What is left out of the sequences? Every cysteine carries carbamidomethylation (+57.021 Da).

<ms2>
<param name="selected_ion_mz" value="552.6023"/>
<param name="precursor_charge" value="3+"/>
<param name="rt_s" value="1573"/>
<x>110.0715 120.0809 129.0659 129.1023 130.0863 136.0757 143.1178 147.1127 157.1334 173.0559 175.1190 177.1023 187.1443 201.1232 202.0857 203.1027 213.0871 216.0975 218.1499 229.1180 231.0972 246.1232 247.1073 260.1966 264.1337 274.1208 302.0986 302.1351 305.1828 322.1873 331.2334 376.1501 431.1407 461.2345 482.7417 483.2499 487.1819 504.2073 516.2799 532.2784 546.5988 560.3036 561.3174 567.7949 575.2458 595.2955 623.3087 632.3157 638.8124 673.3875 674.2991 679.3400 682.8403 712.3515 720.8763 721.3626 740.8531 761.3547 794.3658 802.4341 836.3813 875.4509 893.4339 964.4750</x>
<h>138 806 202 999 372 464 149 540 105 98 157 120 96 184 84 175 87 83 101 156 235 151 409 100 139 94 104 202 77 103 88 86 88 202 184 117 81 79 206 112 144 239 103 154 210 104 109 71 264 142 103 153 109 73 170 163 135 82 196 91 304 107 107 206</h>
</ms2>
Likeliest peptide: QYTEAVKDCTEALK
Certainty: 99%
PTMs: only the fixed ones
Calculated mass: 1654.7872 Da
Intensity explained: 41%
Bonds covered: 9 of 13
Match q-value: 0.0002
From protein: Mitochondrial import receptor subunit TOM34 (TOMM34, Q15785)
Residues the ladder does not order: Q1-Y2, D8-E11
Ions assigned:
y1-H2O 129.10
y1-NH3 130.09
imm(Y) 136.08
y1 147.11
y2 260.20
a2 264.13
b2-H2O 274.12
internal TEA 302.14
y3 331.23
b3-NH3 376.15
y8++ 482.74
b4-H2O 504.21
y9++ 532.28
prec-H2O+++ 546.60
y10++ 567.79
b5-H2O 575.25
y11-H2O++ 623.31
y11++ 632.32
y12++ 682.84
y7 836.38
y8 964.48

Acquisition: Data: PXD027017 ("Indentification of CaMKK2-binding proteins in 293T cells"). This sample is of Homo sapiens origin. Protein digestion was performed with trypsin. How were the spectra acquired? On Q Exactive, using HCD.